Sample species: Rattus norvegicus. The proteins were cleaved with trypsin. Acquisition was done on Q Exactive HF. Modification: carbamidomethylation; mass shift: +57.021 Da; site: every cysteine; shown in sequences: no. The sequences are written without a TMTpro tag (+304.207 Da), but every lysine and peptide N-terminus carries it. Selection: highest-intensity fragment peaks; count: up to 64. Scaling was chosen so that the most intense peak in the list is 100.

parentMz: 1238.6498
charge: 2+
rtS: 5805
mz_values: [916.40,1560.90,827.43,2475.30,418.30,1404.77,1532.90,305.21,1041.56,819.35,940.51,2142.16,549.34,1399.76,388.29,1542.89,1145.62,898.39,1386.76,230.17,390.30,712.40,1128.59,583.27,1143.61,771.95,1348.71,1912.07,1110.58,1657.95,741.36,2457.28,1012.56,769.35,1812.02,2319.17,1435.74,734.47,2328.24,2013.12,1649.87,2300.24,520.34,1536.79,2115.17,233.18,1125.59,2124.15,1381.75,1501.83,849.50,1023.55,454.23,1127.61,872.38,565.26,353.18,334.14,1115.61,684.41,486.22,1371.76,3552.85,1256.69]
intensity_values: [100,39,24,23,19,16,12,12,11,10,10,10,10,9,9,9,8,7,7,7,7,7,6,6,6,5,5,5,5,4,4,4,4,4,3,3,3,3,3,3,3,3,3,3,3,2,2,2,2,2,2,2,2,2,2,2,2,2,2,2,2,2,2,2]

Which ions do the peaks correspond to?
y2: 334.14
y7: 819.35
y8: 916.40
y9: 1348.71
y10: 1435.74
y11: 1536.79
y12: 1649.87
b1: 418.30
b2: 549.34
b3: 712.40
b4: 827.43
b5: 940.51
b6: 1041.56
b7: 1128.59
b8: 1560.90
b9: 1657.95
b11: 1812.02
y8-H2O: 898.39
b6-H2O: 1023.55
b7-H2O: 1110.58
b8-H2O: 1542.89
b8-H2O++: 771.95
a1: 390.30
a3: 684.41
a8: 1532.90
PPGT internal: 353.18
PPGTT internal: 454.23
PGTTE internal: 486.22
SK internal: 520.34
PPGTTE internal: 583.27
LTSK internal: 734.47
intact tag: 305.21

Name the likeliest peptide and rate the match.
#1 IMYDLTSKPPGTTEWE	confident

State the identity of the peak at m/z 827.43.
The peak at m/z 827.43 comes from b4, that is, the first 4 residues (IMYD), charge 1+.